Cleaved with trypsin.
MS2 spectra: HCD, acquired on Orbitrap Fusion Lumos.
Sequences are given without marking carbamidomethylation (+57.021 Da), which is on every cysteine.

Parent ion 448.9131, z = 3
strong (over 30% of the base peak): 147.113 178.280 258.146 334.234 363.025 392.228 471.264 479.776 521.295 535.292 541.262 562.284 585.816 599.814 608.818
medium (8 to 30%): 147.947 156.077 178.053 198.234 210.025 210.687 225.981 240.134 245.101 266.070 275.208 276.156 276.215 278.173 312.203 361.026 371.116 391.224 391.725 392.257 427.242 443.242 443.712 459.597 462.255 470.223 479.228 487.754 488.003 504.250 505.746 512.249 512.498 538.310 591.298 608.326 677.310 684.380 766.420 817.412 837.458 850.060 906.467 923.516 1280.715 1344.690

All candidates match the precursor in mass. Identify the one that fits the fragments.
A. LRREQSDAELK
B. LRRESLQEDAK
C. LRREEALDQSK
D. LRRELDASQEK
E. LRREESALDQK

Answer: D

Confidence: 0.99
Peaks accounted for:
147.11 y1
276.16 y2
562.28 y5
677.31 y6
278.17 b4 2+
392.23 b6 2+
471.26 b8 2+
535.29 b9 2+
599.81 b10 2+
258.15 y2-H2O
538.31 b4-NH3
766.42 b6-NH3
837.46 b7-NH3
923.52 b8-H2O
462.26 b8-H2O 2+
591.30 b10-NH3 2+
443.24 precursor-NH3 3+